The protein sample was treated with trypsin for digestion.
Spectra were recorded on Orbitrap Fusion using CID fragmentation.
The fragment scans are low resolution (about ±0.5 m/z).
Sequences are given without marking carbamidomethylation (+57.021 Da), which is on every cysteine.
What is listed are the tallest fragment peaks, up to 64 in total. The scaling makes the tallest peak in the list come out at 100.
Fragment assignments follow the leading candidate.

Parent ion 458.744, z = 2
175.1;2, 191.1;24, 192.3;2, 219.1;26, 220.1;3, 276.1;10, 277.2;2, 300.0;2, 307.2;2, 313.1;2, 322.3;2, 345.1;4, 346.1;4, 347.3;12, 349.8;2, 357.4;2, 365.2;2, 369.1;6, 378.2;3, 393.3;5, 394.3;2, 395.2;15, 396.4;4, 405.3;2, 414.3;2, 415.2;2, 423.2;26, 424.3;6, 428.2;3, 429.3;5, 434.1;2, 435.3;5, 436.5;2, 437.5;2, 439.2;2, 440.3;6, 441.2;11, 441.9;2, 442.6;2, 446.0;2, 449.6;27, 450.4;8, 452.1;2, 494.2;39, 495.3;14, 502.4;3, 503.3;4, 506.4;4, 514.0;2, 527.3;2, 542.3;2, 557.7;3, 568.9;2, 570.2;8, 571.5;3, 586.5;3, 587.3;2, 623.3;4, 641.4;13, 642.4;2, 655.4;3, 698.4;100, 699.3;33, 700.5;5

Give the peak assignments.
175.1 is y1 +R | 347.3 is y3 +AT | 494.2 is y4 +F | 641.4 is y5 +F | 698.4 is y6 +G | 219.1 is b2 +AF | 423.2 is b4 +GF | 570.2 is b5 +F | 191.1 is a2 | 395.2 is a4 | 542.3 is a5 | 276.1 is b3 or y2 | 449.6 is precursor-18^2 | 424.3 is b4+i | 495.3 is y4+i | 642.4 is y5+i | 699.3 is y6+i

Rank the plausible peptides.
AFGFFATR, firm

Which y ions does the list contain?
y1, y3, y4, y5 and y6.

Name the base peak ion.
The ion observed at m/z 698.4 is y6. It represents the last 6 residues (GFFATR), charge 1+.

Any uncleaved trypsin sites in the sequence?
No missed sites.

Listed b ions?
b2, b4 and b5.